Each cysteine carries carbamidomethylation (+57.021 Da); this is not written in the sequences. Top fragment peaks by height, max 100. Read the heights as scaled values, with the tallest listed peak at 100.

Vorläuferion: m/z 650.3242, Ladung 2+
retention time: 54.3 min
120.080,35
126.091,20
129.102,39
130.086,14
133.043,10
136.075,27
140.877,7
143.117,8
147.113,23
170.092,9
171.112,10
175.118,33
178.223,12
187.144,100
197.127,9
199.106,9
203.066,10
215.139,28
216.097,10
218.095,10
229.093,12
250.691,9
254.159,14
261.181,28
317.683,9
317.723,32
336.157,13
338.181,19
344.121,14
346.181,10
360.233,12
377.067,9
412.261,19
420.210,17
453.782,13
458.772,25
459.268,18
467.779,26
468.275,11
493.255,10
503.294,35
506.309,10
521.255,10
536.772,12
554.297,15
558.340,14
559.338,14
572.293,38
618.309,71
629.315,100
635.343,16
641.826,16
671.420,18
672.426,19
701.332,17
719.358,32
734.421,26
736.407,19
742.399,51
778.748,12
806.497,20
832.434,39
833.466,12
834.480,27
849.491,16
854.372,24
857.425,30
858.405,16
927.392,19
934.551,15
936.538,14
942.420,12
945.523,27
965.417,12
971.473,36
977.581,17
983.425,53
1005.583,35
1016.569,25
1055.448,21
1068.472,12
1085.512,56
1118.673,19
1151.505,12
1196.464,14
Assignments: 175.118 (y1), 572.293 (y4), 629.315 (y5), 742.399 (y6), 857.425 (y7), 971.473 (y8), 1085.512 (y9), 215.139 (b2), 420.210 (y7-H2O 2+), 197.127 (b2-H2O), 187.144 (a2), 344.121 (int(NND))
Suggested sequence: TLNNDLGPNWR
How sure: 0.99
Next best: n/a
Molecular formula: C56H86N18O18
Precursor error: -2.2 ppm
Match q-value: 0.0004
From protein: Atypical kinase COQ8A, mitochondrial (COQ8A, Q8NI60)
Location: 315-325
Taxon: Homo sapiens
Neutral mass: 1298.634 Da
Residues whose order the peaks leave open: T1-L2, P8-W10
Likely interfering peptide: SDCTYIVLNGR (2+), giving 203.066 (b2), 346.181 (y3), 459.268 (y4), 671.420 (y6), 834.480 (y7)

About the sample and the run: The sample was sourced from Homo sapiens. The sample: material: retinal pigment epithelium, organelle-enriched fraction; clinical group: no AMD (Minnesota Grading System stage 1). The sample was digested using trypsin. Which instrument? Orbitrap Fusion Lumos.